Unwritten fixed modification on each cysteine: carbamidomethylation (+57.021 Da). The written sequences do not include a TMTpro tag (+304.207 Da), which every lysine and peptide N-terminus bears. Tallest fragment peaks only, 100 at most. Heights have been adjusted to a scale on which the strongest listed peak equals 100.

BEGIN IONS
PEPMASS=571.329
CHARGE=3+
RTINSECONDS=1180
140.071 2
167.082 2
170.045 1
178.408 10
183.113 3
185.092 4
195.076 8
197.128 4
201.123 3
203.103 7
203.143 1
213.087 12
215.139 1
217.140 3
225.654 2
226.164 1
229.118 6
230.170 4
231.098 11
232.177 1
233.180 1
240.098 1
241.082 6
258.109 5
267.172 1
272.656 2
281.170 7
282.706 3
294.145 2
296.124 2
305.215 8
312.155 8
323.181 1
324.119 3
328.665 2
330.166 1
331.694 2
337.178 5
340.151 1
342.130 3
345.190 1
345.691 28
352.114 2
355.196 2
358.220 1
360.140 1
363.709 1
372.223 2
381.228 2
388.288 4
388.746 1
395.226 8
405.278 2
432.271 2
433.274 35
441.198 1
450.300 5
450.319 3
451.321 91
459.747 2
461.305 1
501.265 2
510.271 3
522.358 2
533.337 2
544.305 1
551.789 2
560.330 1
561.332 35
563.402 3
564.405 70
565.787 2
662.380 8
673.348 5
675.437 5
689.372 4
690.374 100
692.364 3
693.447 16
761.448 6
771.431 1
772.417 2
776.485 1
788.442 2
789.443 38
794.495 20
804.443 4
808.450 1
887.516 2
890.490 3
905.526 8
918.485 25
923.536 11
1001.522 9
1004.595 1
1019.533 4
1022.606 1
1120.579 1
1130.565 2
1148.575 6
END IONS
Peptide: QQEVETELK
Confidence in the match: 0.99
Alternatives: nothing close
PTMs: only the fixed ones
Chemical formula: C62[13C]14H128N14[15N]4O25
Monoisotopic mass: 1710.9649 Da
Explained intensity: 77%
Cleavages seen: 8 of 8
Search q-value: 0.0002
From protein: U1 small nuclear ribonucleoprotein 70 kDa (SNRNP70, P08621)
Position in protein: 79-87
Species: Homo sapiens
Neutral mass: 1710.965 Da
Interpreted peaks:
- 690.374: b3+
- 451.321: y1+
- 564.405: y2+
- 789.443: b4+
- 561.332: b2+
- 433.274: b1+
- 918.485: b5+
- 794.495: y4+
- 693.447: y3+
- 213.087: internal ET-H2O
- 231.098: internal ET
- 923.536: y5+
- 1001.522: b6-H2O+
- 305.215: cleaved tag
- 905.526: y5-H2O+
- 312.155: internal VET-H2O
- 662.380: a3+
- 203.103: internal ET-CO
- 1148.575: b7+
- 761.448: a4+
- 229.118: internal EV
- 675.437: y3-H2O+
- 258.109: internal QE
- 673.348: b3-NH3+
- 1019.533: b6+
- 890.490: a5+
- 342.130: internal ETE-H2O
- 282.706: y2++
- 201.123: internal EV-CO
- 1130.565: b7-H2O+
- 772.417: b4-NH3+
- 533.337: a2+
- 405.278: a1+
- 226.164: y1++
- 771.431: b4-H2O+
- 776.485: y4-H2O+
- 1022.606: y6+
- 360.140: internal ETE
- 330.166: internal VET
- 240.098: internal QE-H2O
- 544.305: b2-NH3+
- 1120.579: a7+
- 1004.595: y6-H2O+
- 388.746: y4-H2O++

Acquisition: Organism(s): Homo sapiens. Digest: trypsin. Instrument and fragmentation method: Orbitrap Fusion Lumos, HCD.